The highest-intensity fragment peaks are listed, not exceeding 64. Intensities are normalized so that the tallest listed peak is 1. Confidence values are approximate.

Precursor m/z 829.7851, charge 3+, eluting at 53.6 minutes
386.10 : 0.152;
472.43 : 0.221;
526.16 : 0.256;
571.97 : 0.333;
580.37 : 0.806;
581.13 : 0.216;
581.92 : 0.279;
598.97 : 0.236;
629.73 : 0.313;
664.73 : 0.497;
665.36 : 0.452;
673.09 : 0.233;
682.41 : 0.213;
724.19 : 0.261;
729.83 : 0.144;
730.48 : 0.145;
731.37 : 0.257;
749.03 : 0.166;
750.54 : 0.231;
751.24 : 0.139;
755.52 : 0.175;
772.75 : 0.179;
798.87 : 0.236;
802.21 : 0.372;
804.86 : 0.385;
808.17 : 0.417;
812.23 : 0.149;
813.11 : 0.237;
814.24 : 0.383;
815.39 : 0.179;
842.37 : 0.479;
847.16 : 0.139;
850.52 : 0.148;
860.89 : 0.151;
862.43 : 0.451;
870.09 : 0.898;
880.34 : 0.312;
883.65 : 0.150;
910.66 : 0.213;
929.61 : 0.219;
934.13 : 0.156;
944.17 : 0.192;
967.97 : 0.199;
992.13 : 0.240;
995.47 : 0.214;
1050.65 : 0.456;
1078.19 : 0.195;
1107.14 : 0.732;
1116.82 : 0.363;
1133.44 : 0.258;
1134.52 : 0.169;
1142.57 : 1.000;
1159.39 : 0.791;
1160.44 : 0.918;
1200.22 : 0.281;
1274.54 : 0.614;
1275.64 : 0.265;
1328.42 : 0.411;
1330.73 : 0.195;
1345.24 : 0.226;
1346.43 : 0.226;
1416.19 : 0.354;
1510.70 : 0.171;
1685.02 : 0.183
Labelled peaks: y8 (862.43), y11 +PTV (1159.39), y11++ (580.37), y12 +D (1274.54), y13++ +A (673.09), y15++ +QA (772.75), y17++ +LT (880.34), y18++ +V (929.61), y19++ +M (995.47), b7 (842.37), b8++ +T (472.43), b10++ +QA (571.97), b12 +AD (1328.42), b12++ (664.73), b16++ (870.09), b19++ +FDV (1050.65), b20++ +L (1107.14), y7-H2O (731.37), b16-H2O++ (860.89), b18-H2O++ (992.13), b21-H2O++ (1133.44), b10 or b21++ (1142.57), y12 iso1 (1275.64)
Assignment: NKQQMVLTQAADPTVLFDVLAGK
Confidence in the match: secure
Modifications: none | Theoretical neutral mass: 2486.3203 Da | Error: +5.3 ppm | Share of listed intensity explained: 50% | Bonds covered: 12 of 22 | Source protein: Glutamate 5-kinase (proB, A0A2T5IFU8) | Protein's organism: Trichococcus patagoniensis | Residues the ladder does not order: N1-Q4, Q9-A10, P13-V15, F17-V19, A21-K23

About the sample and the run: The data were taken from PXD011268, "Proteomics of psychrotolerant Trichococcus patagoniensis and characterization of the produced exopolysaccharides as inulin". Sample organism: Trichococcus patagoniensis. Sample details: strain: DSM 18806T; material: cells; treatment: growth at 30 °C; extract: French press lysate, in-gel tryptic digest; fraction: gel slice c. The digesting enzyme was trypsin. The instrument in this experiment was LTQ Orbitrap; ions were fragmented by CID. Low-resolution MS/MS; allow 0.5 m/z on fragment masses.